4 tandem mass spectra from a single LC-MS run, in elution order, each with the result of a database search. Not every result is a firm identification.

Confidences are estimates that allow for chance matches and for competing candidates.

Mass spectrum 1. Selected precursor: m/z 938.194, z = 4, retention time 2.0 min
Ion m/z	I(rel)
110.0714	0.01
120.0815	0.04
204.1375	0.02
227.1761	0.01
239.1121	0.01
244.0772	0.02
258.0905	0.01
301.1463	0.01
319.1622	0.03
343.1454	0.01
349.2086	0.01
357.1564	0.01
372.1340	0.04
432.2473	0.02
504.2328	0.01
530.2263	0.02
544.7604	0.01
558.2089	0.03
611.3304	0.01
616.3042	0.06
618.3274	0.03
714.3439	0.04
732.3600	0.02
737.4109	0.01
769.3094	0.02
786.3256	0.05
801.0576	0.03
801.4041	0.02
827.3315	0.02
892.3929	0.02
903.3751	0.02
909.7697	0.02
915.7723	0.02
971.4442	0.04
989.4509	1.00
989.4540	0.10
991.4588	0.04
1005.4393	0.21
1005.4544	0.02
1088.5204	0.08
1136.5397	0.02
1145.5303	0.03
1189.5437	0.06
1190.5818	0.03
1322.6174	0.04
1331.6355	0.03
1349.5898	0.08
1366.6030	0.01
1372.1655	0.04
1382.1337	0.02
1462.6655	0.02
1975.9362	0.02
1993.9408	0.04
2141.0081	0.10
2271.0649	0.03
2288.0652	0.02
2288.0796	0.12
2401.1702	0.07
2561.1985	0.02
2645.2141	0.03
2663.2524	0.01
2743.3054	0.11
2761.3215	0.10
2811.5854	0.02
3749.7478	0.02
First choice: HTKPGILSM[Oxidation]ANAGPNTN[Deamidated]GSQFFIC[Carbamidomethyl]TVPC[Carbamidomethyl]NWLDGK
Posterior probability: 55%
Could also be: HTKPGILSM[Oxidation]ANAGPN[Deamidated]TNGSQFFIC[Carbamidomethyl]TVPC[Carbamidomethyl]NWLDGK (prob. 10%); HTKPGILSM[Oxidation]AN[Deamidated]AGPNTNGSQFFIC[Carbamidomethyl]TVPC[Carbamidomethyl]NWLDGK (prob. 10%)
Too few site-determining ions to place the modification firmly.
Neutral mass: 3748.747 Da
Marked peaks under the best match:
imm H	110.0714
imm F	120.0815
y2	204.1375
IL internal	227.1761
b2	239.1121
PC[Carbamidomethyl] internal	258.0905
y3-H2O	301.1463
y3	319.1622
VPC[Carbamidomethyl] internal	357.1564
PC[Carbamidomethyl]N internal	372.1340
y4	432.2473
y9++	544.7604
y5	618.3274
b21+++	714.3439
y6	732.3600
PC[Carbamidomethyl]NWLD internal	786.3256
b23+++	801.0576
y7	892.3929
y8-H2O	971.4442
y8	989.4509
y9	1088.5204
y10	1189.5437
b25-H2O++	1322.6174
b25++	1331.6355
y11	1349.5898
b26-H2O++	1372.1655
y12	1462.6655
b20-H2O	1975.9362
b20	1993.9408
b21	2141.0081
b22-NH3	2271.0649
b22	2288.0796
b23	2401.1702
b24	2561.1985
b25-NH3	2645.2141
b26-H2O	2743.3054
b26	2761.3215
precursor	3749.7478

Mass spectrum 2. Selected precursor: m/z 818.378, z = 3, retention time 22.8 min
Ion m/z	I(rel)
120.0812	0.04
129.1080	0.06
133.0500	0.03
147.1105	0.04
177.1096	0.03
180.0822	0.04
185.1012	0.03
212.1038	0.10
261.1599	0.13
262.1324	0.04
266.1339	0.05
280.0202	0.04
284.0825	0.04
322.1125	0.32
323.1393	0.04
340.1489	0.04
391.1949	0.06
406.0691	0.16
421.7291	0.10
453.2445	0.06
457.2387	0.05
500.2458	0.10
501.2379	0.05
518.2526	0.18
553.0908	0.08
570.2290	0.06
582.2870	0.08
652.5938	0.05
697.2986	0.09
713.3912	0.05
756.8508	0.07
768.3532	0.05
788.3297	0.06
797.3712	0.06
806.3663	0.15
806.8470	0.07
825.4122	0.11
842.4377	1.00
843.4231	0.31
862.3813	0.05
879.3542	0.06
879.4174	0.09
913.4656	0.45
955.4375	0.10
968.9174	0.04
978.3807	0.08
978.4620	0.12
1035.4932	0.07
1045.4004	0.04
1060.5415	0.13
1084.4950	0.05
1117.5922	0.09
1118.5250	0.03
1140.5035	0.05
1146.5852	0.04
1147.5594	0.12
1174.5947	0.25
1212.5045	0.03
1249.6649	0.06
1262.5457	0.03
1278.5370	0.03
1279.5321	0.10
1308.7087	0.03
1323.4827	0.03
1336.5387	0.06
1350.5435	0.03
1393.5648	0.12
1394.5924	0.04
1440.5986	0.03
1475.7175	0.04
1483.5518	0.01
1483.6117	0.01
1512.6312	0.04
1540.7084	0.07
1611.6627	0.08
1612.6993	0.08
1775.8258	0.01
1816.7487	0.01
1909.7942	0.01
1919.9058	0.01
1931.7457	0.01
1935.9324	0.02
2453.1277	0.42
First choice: KYGQDATN[Deamidated]VGDEGGFAPNIQENK
Posterior probability: 70%
Could also be: KYGQ[Deamidated]DATNVGDEGGFAPNIQENK (prob. 15%)
Too few site-determining ions to place the modification firmly.
Neutral mass: 2452.112 Da
Marked peaks under the best match:
imm F	120.0812
y1	147.1105
PN internal	212.1038
y2	261.1599
y7++	421.7291
PNIQ internal	453.2445
y8++	457.2387
y4-H2O	500.2458
y4-NH3	501.2379
y4	518.2526
PNIQE internal	582.2870
b14++	697.2986
y7-NH3	825.4122
y7	842.4377
y8	913.4656
b9	978.4620
b10	1035.4932
y9	1060.5415
y11	1174.5947
b12	1279.5321
b13	1336.5387
b14	1393.5648
b16	1611.6627
precursor	2453.1277

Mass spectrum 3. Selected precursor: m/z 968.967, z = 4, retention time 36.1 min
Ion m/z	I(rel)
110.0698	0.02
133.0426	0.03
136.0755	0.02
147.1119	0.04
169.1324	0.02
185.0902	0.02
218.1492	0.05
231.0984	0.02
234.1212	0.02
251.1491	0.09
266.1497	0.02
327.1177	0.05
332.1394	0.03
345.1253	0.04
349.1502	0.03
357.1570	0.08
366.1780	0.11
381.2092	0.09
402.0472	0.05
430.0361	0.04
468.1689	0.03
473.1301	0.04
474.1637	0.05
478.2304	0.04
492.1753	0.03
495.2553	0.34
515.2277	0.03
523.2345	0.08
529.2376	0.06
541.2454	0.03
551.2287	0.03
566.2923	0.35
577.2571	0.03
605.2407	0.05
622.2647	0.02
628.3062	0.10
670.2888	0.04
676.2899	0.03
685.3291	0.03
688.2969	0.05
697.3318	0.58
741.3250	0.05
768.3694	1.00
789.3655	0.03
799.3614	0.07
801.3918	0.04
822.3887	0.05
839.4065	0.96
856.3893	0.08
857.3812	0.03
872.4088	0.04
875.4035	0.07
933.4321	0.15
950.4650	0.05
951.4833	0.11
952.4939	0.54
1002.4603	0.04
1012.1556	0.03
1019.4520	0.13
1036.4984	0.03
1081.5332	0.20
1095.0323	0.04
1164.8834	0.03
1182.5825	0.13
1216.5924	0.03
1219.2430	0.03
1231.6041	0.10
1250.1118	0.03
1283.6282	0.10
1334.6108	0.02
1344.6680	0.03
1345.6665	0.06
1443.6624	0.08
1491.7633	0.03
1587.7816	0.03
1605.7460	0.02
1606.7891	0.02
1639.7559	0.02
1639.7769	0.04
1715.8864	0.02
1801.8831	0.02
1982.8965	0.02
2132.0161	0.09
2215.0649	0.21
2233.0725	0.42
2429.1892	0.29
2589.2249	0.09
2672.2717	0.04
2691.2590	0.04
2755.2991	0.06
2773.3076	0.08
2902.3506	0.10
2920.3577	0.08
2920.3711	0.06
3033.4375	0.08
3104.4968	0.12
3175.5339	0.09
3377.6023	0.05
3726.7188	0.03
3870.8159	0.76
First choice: IHDYVGNGYVILFSHPGDFTPVC[Carbamidomethyl]TTELAAMANYAK as its M+1 isotope
Posterior probability: 99%
Neutral mass: 3871.839 Da (M+1 peak)
Marked peaks:
imm H	110.0698
imm C(cam)	133.0426
imm Y	136.0755
y1	147.1119
y2	218.1492
TE internal	231.0984
b2	251.1491
ANY internal	349.1502
PVC[Carbamidomethyl] internal	357.1570
b3	366.1780
y3	381.2092
y4-NH3	478.2304
C[Carbamidomethyl]TTE internal	492.1753
y4	495.2553
HDYV internal	515.2277
b4	529.2376
y5	566.2923
b5	628.3062
b6	685.3291
PVC[Carbamidomethyl]TTE internal	688.2969
y6	697.3318
y7	768.3694
b7	799.3614
y8-NH3	822.3887
y8	839.4065
b8	856.3893
y9	952.4939
b9	1019.4520
y10	1081.5332
y11	1182.5825
b11	1231.6041
y12	1283.6282
y13	1443.6624
b13	1491.7633
y15	1639.7769
b19	2132.0161
b20-H2O	2215.0649
b20	2233.0725
b22	2429.1892
b23	2589.2249
b24-H2O	2672.2717
b25-H2O	2773.3076
b26-H2O	2902.3506
b26	2920.3577
b27	3033.4375
b28	3104.4968
b29	3175.5339
b31	3377.6023

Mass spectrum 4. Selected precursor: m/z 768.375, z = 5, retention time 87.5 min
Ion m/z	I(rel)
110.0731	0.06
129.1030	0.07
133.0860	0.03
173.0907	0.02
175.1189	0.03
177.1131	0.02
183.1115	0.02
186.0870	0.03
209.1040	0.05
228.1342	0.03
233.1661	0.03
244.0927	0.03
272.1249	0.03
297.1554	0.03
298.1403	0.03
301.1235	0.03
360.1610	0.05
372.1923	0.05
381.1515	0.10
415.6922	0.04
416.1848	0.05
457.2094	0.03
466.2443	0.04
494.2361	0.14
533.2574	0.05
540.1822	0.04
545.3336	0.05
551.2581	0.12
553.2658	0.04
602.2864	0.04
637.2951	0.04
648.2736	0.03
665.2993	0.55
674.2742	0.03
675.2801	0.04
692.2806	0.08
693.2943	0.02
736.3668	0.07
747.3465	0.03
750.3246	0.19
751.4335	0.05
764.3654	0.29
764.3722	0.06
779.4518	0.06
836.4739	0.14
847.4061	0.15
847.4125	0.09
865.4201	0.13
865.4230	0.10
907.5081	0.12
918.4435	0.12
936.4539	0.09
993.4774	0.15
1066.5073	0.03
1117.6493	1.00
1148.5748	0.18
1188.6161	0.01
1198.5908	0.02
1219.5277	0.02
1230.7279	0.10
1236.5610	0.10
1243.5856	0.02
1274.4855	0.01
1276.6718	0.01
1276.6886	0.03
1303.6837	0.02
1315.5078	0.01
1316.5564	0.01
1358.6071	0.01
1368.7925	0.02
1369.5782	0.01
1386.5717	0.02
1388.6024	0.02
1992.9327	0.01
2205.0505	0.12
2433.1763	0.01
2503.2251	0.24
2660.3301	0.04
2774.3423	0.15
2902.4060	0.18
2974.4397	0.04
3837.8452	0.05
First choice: HAGDLGNVTAGADGVANINVTDC[Glutathione]HIPLAGPHSIIGR
Posterior probability: 80%
Neutral mass: 3836.839 Da
Marked peaks:
imm H	110.0731
TA internal	173.0907
y1	175.1189
AN internal	186.0870
b2	209.1040
y6+++	228.1342
AGD internal	244.0927
DGV internal	272.1249
b4	381.1515
a5	466.2443
b5	494.2361
y5	545.3336
b6	551.2581
b7-NH3	648.2736
b7	665.2993
b8-NH3	747.3465
b8	764.3654
y7	779.4518
y8	836.4739
b9-H2O	847.4061
b9	865.4201
y9	907.5081
b10-H2O	918.4435
b10	936.4539
b11	993.4774
y11	1117.6493
b14-NH3	1219.5277
y12	1230.7279
b14	1236.5610
y21-NH3++	1243.5856
y18	2205.0505
y21	2503.2251
y24	2774.3423
y26	2902.4060
precursor	3837.8452

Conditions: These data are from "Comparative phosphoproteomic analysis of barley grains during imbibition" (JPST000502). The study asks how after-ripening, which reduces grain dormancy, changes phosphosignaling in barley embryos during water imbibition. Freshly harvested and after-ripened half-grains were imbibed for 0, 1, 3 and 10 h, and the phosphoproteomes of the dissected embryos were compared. Sample conditions: organism: Hordeum vulgare; strain: Golden Promise; material: embryo; extract: phosphopeptide enrichment (HAMMOC, titania). Proteolytic enzyme: trypsin. Which instrument? TripleTOF 5600.